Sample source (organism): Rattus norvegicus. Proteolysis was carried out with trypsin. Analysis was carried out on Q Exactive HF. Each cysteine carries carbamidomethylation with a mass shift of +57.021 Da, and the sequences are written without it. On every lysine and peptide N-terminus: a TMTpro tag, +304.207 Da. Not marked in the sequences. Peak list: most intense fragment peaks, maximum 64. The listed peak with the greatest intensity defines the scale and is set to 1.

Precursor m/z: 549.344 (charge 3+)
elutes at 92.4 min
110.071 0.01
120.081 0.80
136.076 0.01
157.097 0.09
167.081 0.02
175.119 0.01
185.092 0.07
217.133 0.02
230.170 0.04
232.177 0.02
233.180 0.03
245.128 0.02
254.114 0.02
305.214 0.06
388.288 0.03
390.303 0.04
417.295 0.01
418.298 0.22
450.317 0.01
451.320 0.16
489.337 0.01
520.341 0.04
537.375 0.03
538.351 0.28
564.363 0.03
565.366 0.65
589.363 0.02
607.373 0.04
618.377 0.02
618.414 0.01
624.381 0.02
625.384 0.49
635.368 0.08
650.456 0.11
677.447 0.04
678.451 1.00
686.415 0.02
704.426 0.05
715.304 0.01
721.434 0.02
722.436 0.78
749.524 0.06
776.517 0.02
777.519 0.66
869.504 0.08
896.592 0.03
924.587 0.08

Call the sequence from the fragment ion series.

The precursor ion at m/z 549.344 carries charge 3+, so its neutral mass is 1645.010 Da.

y ions in order from the C-terminus, measured from water plus a proton (19.018):
y1 451.320: +432.302 = K(+304.21)
y2 538.351: +87.031 = S
y3 625.384: +87.033 = S
y4 722.436: +97.052 = P
y5 869.504: +147.068 = F
Delta (MH+ - last y): 776.51 = unidentified residues

Series: b; read from: N-terminus; start: a proton (1.007):
b1 418.298: +417.291 = L/I with the terminal +304.21
b2 565.366: +147.068 = F
b3 678.451: +113.085 = L/I
b4 777.519: +99.068 = V
b5 924.587: +147.068 = F

LFIVFPSSK matches; calculated mass 1645.010 Da. Caveat: nothing in these steps tells L from I.

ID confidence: confident
Assignments:
ion	m/z
b_3+	678.451
imm(F)	120.081
y_4+	722.436
b_4+	777.519
b_2+	565.366
y_3+	625.384
y_2+	538.351
b_1+	418.298
y_1+	451.320
a_3+	650.456
PS-CO internal	157.097
y_5+	869.504
b_5+	924.587
PS internal	185.092
a_4+	749.524
intact tag	305.214
y_4-H2O+	704.426
y_3-H2O+	607.373
a_1+	390.303
y_2-H2O+	520.341
a_2+	537.375
a_5+	896.592
FP-CO internal	217.133
PS-H2O internal	167.081
FP internal	245.128